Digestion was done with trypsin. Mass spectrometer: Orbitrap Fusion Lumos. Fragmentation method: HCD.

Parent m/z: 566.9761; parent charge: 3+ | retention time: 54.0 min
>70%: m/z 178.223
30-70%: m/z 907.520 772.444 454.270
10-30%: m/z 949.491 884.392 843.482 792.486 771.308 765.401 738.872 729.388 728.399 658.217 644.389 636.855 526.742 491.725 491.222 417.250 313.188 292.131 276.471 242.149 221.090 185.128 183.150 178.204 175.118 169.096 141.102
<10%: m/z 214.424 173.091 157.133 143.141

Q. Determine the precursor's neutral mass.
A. Subtract 1.00728 from the m/z and multiply the result by 3: 1697.906 Da.

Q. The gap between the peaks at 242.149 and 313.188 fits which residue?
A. Taking the difference yields 71.039, in agreement with alanine (A), residue mass 71.037.

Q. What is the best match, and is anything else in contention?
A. IQALAEETAQNLK(+114.04)R
ID confidence: 0.99

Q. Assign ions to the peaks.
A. 175.118 [y1]; 417.250 [y2]; 644.389 [y4]; 772.444 [y5]; 843.482 [y6]; 729.388 [y12 2+]; 242.149 [b2]; 313.188 [b3]